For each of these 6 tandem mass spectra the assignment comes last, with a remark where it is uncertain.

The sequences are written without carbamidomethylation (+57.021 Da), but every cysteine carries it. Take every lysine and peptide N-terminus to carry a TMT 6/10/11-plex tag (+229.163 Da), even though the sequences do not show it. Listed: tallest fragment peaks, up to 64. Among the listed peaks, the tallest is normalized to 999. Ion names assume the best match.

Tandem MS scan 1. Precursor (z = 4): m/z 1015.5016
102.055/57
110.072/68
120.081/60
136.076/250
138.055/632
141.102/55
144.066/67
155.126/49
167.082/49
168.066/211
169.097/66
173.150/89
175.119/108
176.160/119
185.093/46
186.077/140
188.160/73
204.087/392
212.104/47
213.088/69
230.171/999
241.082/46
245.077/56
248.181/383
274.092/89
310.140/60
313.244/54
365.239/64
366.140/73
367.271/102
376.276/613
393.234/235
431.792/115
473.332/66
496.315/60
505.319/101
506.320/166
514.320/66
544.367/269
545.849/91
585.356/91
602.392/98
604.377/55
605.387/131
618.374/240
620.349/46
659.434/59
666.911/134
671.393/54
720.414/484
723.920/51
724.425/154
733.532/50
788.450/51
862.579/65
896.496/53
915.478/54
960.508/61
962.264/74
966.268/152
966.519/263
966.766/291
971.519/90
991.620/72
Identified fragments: none
Peptide call: no reliable match

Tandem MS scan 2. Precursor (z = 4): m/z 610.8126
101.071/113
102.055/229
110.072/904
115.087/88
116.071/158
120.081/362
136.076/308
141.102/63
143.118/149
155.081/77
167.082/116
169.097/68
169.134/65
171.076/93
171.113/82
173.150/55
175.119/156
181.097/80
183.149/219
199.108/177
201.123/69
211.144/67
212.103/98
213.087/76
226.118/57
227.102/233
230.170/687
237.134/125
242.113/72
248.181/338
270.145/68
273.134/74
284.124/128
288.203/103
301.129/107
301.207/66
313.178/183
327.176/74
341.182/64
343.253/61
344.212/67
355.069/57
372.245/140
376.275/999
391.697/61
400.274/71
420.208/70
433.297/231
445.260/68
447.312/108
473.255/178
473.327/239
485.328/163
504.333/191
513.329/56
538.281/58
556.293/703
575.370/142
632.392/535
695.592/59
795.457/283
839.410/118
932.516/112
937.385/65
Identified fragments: 376.275 = y1 +K, 447.312 = y2 +A, 504.333 = y3 +G, 575.370 = y4 +A, 632.392 = y5 +G, 795.457 = y6 +Y, 932.516 = y7 +H, 344.212 = b2 +GG, 473.255 = b3 +E, 937.385 = b7, 556.293 = b4-H3PO4, 839.410 = b7-H3PO4, 445.260 = a3, 143.118 = internal-GL-CO, 171.113 = internal-GL, 199.108 = internal-PE-CO, 227.102 = internal-PE, 237.134 = internal-VH, 273.134 = internal-HY-CO, 284.124 = internal-PEG, 301.129 = internal-HY, 102.055 = imm(E), 110.072 = imm(H), 136.076 = imm(Y), 230.170 = intact tag
Peptide call: GGET[Phospho]PEGLATSVVHYGAGAK with an M+1 precursor - 0.99
Intensity explained: 61%
Protein's organism: Homo sapiens

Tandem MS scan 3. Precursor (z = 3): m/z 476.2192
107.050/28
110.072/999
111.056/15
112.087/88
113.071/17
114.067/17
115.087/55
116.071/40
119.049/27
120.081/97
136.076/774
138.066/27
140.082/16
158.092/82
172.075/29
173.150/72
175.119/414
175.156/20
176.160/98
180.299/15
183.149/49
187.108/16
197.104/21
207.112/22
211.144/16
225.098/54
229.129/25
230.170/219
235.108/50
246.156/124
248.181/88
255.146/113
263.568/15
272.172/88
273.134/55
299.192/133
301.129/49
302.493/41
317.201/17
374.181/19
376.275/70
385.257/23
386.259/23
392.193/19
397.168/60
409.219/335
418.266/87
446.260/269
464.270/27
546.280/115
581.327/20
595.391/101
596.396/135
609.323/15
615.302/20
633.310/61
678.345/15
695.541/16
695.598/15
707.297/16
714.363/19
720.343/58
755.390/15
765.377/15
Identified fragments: 175.119 = y1 +R, 246.156 = y2 +A, 409.219 = y3 +Y, 546.280 = y4 +H, 633.310 = y5 +S, 720.343 = y6 +S, 397.168 = b1 +S[Phospho], 707.297 = b3 +FY, 158.092 = y1-NH3, 229.129 = y2-NH3, 392.193 = y3-NH3, 615.302 = y5-H2O, 446.260 = b2-H3PO4, 609.323 = b3-H3PO4, 197.104 = internal-SH-CO, 207.112 = internal-YA-CO, 225.098 = internal-SH, 235.108 = internal-YA, 273.134 = internal-HY-CO, 301.129 = internal-HY, 110.072 = imm(H), 112.087 = imm(R-NH3), 120.081 = imm(F), 136.076 = imm(Y), 230.170 = intact tag
Peptide call: S[Phospho]FYSSHYAR - 0.60 or SFY[Phospho]SSHYAR - 0.25
Positional isomers that this scan does not fully resolve.
Protein's organism: Homo sapiens

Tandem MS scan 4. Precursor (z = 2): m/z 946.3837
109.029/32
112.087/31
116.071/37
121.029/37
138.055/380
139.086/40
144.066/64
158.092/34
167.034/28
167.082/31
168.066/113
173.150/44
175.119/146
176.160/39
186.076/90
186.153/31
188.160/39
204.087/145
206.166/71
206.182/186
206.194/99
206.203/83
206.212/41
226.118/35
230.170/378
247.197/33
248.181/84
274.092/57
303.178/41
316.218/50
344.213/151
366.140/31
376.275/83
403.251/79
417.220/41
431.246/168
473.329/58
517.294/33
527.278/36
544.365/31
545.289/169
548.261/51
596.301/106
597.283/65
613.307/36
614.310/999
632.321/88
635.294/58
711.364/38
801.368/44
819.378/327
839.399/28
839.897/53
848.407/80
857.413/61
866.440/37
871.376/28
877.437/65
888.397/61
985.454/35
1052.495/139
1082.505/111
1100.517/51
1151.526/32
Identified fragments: 175.119 = y1 +R, 303.178 = y2 +Q, 417.220 = y3 +N, 548.261 = y4 +M, 635.294 = y5 +S, 819.378 = y7 +PS, 344.213 = b1 +N, 431.246 = b2 +S, 545.289 = b3 +N, 158.092 = y1-NH3, 801.368 = y7-H2O, 985.454 = y9-H3PO4, 1082.505 = y10-H3PO4, 527.278 = b3-H2O, 614.310 = b4-H3PO4, 711.364 = b5-H3PO4, 316.218 = a1, 403.251 = a2, 517.294 = a3, 112.087 = imm(R-NH3), 230.170 = intact tag
Peptide call: NSNS[Phospho]PPS[Phospho]PSSMNQR - 0.95
Intensity explained: 50%
Protein's organism: Homo sapiens

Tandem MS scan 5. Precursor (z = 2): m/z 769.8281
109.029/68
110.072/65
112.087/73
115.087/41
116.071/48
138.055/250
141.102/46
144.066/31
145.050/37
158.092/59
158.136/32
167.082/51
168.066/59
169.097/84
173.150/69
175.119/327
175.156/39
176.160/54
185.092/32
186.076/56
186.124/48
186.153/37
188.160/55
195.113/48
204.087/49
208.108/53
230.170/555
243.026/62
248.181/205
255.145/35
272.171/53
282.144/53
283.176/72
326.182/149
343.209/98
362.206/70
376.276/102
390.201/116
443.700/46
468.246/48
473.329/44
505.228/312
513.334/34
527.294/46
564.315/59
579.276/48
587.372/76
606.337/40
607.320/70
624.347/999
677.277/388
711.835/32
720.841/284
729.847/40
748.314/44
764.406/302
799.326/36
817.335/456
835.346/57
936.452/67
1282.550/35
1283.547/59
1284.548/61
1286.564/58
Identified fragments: 175.119 = y1 +R, 343.209 = y3 +PA, 527.294 = y5 +PS, 624.347 = y6 +P, 390.201 = b1 +C, 505.228 = b2 +D, 677.277 = b4 +GD, 748.314 = b5 +A, 158.092 = y1-NH3, 326.182 = y3-NH3, 606.337 = y6-H2O, 607.320 = y6-NH3, 764.406 = y8-H3PO4, 936.452 = y10-H3PO4, 817.335 = b6-H3PO4, 362.206 = a1, 720.841 = precursor-H3PO4²⁺, 141.102 = internal-PA-CO, 167.082 = internal-PS-H2O, 169.097 = internal-PA, 185.092 = internal-PS, 195.113 = internal-PP, 282.144 = internal-PPS, 112.087 = imm(R-NH3), 230.170 = intact tag
Peptide call: CDGDAS[Phospho]PPSPAR - 0.99
Intensity explained: 67%
Protein's organism: Homo sapiens

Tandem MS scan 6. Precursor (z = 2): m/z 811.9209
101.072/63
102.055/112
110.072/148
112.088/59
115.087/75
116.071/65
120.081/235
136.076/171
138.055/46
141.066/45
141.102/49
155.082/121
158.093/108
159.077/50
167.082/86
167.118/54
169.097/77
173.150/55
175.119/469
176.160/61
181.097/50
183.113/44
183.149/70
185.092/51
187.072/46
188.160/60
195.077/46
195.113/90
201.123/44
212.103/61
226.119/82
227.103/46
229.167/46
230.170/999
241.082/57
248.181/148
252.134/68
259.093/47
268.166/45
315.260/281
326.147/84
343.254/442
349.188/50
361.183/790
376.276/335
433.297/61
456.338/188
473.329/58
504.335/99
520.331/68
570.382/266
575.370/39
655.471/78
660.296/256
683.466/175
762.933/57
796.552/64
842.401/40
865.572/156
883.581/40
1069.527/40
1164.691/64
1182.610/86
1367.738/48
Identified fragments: 175.119 = y1 +R, 361.183 = y3 +GE, 660.296 = y6 +PSD, 343.254 = b1 +I, 456.338 = b2 +L, 570.382 = b3 +N, 683.466 = b4 +L, 796.552 = b5 +L, 158.093 = y1-NH3, 842.401 = y8-H3PO4, 1069.527 = y10-H3PO4, 1182.610 = y11-H3PO4, 865.572 = b6-H3PO4, 1164.691 = b9-H3PO4, 315.260 = a1, 655.471 = a4, 762.933 = precursor-H3PO4²⁺, 159.077 = internal-GE-CO, 167.082 = internal-PS-H2O, 185.092 = internal-PS, 187.072 = internal-GE, 102.055 = imm(E), 112.088 = imm(R-NH3), 230.170 = intact tag
Peptide call: ILNLLS[Phospho]PSDGER - 0.98
Intensity explained: 61%
Protein's organism: Homo sapiens

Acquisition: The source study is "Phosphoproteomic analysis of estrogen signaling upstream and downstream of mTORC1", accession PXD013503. Source species: Homo sapiens. The study examines how estrogen signaling in breast cancer cells acts upstream and downstream of mTORC1 by comparing phosphoproteomes of cells treated with estrogen alone or with estrogen plus the mTOR inhibitor rapamycin. The samples were TMT-labelled and pooled, and each run holds all conditions mixed. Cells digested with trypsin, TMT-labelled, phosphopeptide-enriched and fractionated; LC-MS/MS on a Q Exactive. Mass spectrometer used: Q Exactive.